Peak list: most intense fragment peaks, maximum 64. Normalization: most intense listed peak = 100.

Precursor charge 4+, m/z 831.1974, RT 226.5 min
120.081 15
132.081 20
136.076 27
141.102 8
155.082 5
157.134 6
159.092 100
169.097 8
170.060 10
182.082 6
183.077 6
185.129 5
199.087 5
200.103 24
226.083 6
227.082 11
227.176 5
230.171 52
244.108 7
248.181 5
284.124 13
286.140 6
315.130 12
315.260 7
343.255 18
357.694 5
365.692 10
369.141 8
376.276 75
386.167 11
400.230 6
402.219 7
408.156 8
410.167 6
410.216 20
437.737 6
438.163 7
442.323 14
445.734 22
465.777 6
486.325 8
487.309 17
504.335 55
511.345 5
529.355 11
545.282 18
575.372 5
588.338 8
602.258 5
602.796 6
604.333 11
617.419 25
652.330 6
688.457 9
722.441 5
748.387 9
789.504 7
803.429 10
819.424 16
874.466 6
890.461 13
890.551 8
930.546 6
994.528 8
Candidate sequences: {"[+229.1629]-NM[+15.9949]ISGAAQADVALLMVPADGNFTTAIQK[+229.1629]": "90%"}
Elemental formula: C139[13C]8H243N35[15N]2O45S2 | Calculated mass: 3320.7514 Da | Precursor mass error: +2.7 ppm | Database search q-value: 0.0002 | Measured neutral mass: 3320.760 Da
Peaks accounted for: 120.081 imm F; 200.103 int GAA; 230.171 whole tag; 284.124 int PAD; 286.140 int ADV; 315.130 int QAD; 376.276 y1; 386.167 int AQAD; 486.325 y2-18; 487.309 y2-17; 504.335 y2; 602.258 int PADGNF; 604.333 b3; 617.419 y3; 688.457 y4; 748.387 b5; 789.504 y5; 819.424 b6; 890.461 b7; 890.551 y6

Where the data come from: Biological source: Emiliania huxleyi. The protease here was trypsin. Fragment spectra were generated by HCD and measured on Q Exactive HF.